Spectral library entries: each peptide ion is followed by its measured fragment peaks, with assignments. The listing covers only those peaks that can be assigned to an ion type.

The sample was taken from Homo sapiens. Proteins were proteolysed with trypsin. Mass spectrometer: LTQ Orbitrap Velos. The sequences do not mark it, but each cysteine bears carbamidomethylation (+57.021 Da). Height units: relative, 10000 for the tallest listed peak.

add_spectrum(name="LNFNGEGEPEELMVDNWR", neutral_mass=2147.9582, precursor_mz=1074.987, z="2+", mz=[158.092, 175.118, 187.071, 200.139, 211.108, 227.102, 228.134, 234.123, 262.118, 356.146, 469.232, 475.241, 590.269, 689.332, 820.374, 933.459, 1062.512, 1288.603, 1474.649], intensity=[534, 1746, 389, 461, 584, 519, 3076, 532, 836, 961, 742, 6973, 1002, 734, 1984, 1877, 1744, 10000, 2485], assignment=["y1-NH3", "y1", "internal-GE", "a2", "b2-NH3", "internal-EP", "b2", "internal-NF-CO", "internal-NF", "internal-EPE", "internal-PEEL", "y3", "y4", "y5", "y6", "y7", "y8", "y10", "y12"])
Certainty: 99%

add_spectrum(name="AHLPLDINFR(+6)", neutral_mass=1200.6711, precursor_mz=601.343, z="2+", mz=[86.097, 110.072, 120.081, 164.113, 181.108, 181.139, 183.149, 201.123, 209.103, 211.144, 223.155, 229.119, 251.150, 304.178, 311.180, 322.187, 326.172, 328.207, 425.226, 439.255, 555.335, 670.365, 783.444, 863.470, 880.499, 993.581], intensity=[738, 1610, 724, 148, 1702, 841, 450, 393, 10000, 357, 428, 176, 386, 751, 318, 2544, 1311, 118, 137, 346, 2361, 154, 332, 285, 4519, 784], assignment=["imm. L/I", "imm. H", "imm. F", "y1-NH3", "a2", "y1", "internal-LP-CO", "internal-LD-CO", "b2", "internal-LP", "internal-HL-CO", "internal-LD", "internal-HL", "b3-H2O", "y2-NH3", "b3", "internal-PLD", "y2", "y3-NH3", "internal-LPLD", "y4", "y5", "y6", "y7-NH3", "y7", "y8"])
Certainty: 99%